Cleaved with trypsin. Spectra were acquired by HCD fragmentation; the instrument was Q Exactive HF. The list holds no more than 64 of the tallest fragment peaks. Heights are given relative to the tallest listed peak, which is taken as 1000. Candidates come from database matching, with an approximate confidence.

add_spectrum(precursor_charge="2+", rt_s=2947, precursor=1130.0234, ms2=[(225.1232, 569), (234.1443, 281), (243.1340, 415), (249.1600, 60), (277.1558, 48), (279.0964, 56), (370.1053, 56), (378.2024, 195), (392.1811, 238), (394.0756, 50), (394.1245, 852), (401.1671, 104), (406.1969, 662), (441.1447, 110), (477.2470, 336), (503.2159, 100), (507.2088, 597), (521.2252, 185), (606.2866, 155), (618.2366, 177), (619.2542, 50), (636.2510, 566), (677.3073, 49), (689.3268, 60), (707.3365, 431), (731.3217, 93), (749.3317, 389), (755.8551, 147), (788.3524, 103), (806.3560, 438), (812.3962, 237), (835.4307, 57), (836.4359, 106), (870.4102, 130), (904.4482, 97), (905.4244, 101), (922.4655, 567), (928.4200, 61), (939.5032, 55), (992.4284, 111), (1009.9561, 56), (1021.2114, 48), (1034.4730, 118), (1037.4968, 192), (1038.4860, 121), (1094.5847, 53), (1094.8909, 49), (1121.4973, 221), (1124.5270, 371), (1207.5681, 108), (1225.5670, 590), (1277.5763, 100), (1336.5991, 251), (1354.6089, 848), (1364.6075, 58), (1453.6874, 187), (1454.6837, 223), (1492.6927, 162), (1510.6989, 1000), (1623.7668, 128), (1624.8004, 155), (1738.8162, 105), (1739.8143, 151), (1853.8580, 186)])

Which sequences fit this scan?
(ac)-SLYDDLGVETSDSKTEGWSK, near certain, 99%

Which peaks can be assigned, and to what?
225.1232: b2-H2O | 234.1443: y2 | 243.1340: b2 | 249.1600: internal LY-CO | 277.1558: internal LY | 279.0964: internal YD | 378.2024: a3 | 392.1811: internal LYD | 394.1245: internal YDD | 401.1671: internal DDLG | 406.1969: b3 | 477.2470: y4 | 503.2159: b4-H2O | 507.2088: internal LYDD | 521.2252: b4 | 606.2866: y5 | 618.2366: b5-H2O | 636.2510: b5 | 689.3268: y6-H2O | 707.3365: y6 | 731.3217: b6-H2O | 749.3317: b6 | 755.8551: y14++ | 788.3524: b7-H2O | 806.3560: b7 | 812.3962: y15++ | 835.4307: y7 | 904.4482: y8-H2O | 905.4244: b8 | 922.4655: y8 | 1034.4730: b9 | 1037.4968: y9 | 1121.4973: precursor-NH3++ | 1124.5270: y10 | 1207.5681: y11-H2O | 1225.5670: y11 | 1336.5991: y12-H2O | 1354.6089: y12 | 1453.6874: y13 | 1454.6837: y13 13C | 1492.6927: y14-H2O | 1510.6989: y14 | 1623.7668: y15 | 1738.8162: y16 | 1739.8143: y16 13C | 1853.8580: y17

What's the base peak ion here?
m/z 1510.6989 is y14: the last 14 residues (GVETSDSKTEGWSK), charge 1+.

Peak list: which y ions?
y2, y4, y5, y6, y7, y8, y9, y10, y11, y12, y13, y14, y15, y16 and y17.